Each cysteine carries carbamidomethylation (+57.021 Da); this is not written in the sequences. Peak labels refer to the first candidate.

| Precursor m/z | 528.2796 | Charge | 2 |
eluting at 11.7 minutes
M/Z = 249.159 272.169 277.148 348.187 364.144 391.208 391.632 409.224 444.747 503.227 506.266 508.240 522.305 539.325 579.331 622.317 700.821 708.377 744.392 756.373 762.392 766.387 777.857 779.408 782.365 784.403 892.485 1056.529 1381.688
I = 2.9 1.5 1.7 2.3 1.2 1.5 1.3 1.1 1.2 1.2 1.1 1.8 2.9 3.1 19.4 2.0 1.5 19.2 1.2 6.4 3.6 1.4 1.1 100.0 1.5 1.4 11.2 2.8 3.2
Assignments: 249.159 -> a2 | 272.169 -> y2 | 277.148 -> b2 | 348.187 -> b3 | 409.224 -> y3 | 522.305 -> y4 | 579.331 -> y5 | 708.377 -> y6 | 762.392 -> y7-17 | 766.387 -> b7-18 | 779.408 -> y7 | 784.403 -> b7 | 892.485 -> y8
Candidate peptides:
1) YIAEGLHPR	0.99
Mods: none | Formula: C48H74N14O13 | Intensity explained: 84% | Bonds covered: 7 of 8 | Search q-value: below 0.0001 | From protein: T-complex protein 1 subunit zeta (PDIGIT_LOCUS11631, A0A9W4UP18) | Protein positions: 43-51 | Residues the ladder does not order: P8-R9

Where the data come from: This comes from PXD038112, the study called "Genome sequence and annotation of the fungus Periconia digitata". The material is from Periconia digitata. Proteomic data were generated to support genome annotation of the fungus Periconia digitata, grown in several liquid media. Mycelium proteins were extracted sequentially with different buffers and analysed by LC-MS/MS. Experimental condition: strain: Y3 (CNCM I-4278); material: mycelium. Cleavage enzyme: trypsin. Measured on timsTOF Pro.